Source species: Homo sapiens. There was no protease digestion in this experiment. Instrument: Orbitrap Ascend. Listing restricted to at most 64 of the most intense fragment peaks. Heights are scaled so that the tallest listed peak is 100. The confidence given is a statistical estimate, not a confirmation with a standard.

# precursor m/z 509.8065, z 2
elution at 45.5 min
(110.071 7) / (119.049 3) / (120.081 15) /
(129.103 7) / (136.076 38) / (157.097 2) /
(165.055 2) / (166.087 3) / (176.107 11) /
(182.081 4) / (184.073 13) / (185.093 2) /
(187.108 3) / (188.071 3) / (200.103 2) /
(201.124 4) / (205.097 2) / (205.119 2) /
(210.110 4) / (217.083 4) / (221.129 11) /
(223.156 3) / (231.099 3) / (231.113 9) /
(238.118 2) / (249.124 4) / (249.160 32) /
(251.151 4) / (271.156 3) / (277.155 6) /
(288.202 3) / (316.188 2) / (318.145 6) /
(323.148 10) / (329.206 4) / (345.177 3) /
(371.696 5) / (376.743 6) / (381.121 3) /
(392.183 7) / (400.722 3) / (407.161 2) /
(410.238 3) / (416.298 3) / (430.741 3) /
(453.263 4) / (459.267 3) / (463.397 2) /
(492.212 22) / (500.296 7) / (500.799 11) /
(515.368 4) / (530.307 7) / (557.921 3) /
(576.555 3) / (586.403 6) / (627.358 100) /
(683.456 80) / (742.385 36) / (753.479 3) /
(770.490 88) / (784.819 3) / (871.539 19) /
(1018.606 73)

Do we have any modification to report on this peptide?
The answer is no.

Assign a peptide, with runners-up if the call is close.
FTSPAVKRL, probability 99%

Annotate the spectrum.
770.490 y7, 683.456 y6, 1018.606 precursor, 871.539 y8, 120.081 imm. F, 500.799 precursor-H2O++, 221.129 a2, 231.113 b2-H2O, 318.145 b3-H2O, 586.403 y5, 376.743 y7-H2O++, 515.368 y4, 249.124 b2, 416.298 y3, 288.202 y2

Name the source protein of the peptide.
Mothers against decapentaplegic homolog 5 (SMAD5, Q99717), residues 10 to 18 (other genes whose proteins hold it: 2).